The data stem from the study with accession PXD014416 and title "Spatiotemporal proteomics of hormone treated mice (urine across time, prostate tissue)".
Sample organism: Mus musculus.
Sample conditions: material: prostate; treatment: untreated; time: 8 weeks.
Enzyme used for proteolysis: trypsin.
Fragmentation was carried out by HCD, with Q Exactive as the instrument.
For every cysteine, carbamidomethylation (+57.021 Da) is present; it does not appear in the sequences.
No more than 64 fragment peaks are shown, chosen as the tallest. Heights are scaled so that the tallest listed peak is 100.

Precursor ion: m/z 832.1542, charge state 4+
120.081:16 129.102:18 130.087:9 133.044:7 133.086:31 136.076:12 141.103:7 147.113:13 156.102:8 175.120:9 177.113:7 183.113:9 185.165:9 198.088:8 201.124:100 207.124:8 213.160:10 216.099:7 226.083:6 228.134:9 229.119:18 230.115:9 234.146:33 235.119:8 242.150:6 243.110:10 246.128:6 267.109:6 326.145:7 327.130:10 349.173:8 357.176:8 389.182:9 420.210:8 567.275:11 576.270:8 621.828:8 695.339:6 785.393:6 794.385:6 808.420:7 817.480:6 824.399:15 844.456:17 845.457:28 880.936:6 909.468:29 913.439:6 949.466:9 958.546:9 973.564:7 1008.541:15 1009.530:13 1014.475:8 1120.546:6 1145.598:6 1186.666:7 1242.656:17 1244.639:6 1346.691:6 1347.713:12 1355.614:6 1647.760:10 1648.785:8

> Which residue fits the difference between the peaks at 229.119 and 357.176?
Spacing 128.057 -> glutamine (Q), residue mass 128.059.

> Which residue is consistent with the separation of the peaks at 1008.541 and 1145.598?
The difference is 137.057, which corresponds to histidine (H), residue mass 137.059.

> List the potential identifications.
DIQNTQCLLNVEHLSASCPHVTLQFADSK
How sure: very strong, 99%

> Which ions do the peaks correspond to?
ion	m/z
immonium F	120.08
y_1-18	129.10
y_1-17	130.09
immonium C(cam)	133.04
y_1	147.11
internal NT-18	198.09
a_2	201.12
internal PH-28	207.12
internal NT	216.10
internal LN	228.13
b_2	229.12
internal TQ	230.12
y_2	234.15
internal PH	235.12
internal IQ	242.15
internal QN	243.11
internal EH	267.11
y_3	349.17
b_3	357.18
y_4	420.21
y_5	567.28
y_11^2	621.83
y_6	695.34
y_7	808.42
y_15^2	824.40
y_16^2	880.94
y_8	909.47
y_17^2	949.47
y_9	1008.54
y_20^2	1120.55
y_10	1145.60
y_11	1242.66

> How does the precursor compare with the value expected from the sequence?
m/z calculated: 832.1540. Resulting error: +0.3 ppm.

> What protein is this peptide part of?
Staphylococcal nuclease domain-containing protein 1 (Snd1, Q78PY7), residues 820 to 848.